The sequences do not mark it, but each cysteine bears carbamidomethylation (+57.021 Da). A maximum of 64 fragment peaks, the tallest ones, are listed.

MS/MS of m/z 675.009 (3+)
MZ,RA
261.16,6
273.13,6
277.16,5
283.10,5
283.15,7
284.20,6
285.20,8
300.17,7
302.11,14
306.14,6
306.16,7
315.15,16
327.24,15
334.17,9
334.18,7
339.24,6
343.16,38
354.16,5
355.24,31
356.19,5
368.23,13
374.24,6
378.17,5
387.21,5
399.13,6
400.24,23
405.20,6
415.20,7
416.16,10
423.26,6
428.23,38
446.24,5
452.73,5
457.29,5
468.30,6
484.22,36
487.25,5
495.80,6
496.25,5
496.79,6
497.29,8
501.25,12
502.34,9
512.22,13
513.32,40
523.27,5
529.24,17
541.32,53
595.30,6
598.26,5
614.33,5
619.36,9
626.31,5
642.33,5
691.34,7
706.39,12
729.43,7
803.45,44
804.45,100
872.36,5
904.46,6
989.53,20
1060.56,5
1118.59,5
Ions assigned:
mz,ion
261.16,y2
343.16,b3
374.24,y3
501.25,a4
502.34,y4
512.22,b4-NH3
529.24,b4
614.33,a5
642.33,b5
691.34,y11^2
Sequence: INDWISLQECFDKLNK
Conf.: fairly high
Molecular formula: C90H139N23O28S | Monoisotopic mass: 2021.9881 Da | Explained intensity: 15% | Backbone bonds with an ion: 6 of 15 | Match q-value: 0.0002 | Source protein: Eukaryotic translation initiation factor 3 subunit C (LOC123397910, A0A8I7BEK7) | Residues: 88-103 | Species: Hordeum vulgare | Neutral mass: 2022.005 Da | Stretches of unproven order: I1-D3, S6-D12, N15-K16

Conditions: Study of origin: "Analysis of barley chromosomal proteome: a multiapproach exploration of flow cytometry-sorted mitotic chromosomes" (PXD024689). Sample: Hordeum vulgare. The study characterises the proteome of barley mitotic metaphase chromosomes purified by flow cytometric sorting, testing several nuclease-assisted protein extraction and peptide fractionation protocols. Enrichment of chromosomal proteins was assessed against the original root-tip homogenate and the chromosome-depleted fraction. Experimental condition: strain: Morex. Proteins were cut into peptides with trypsin. Mass spectrometer used: maXis.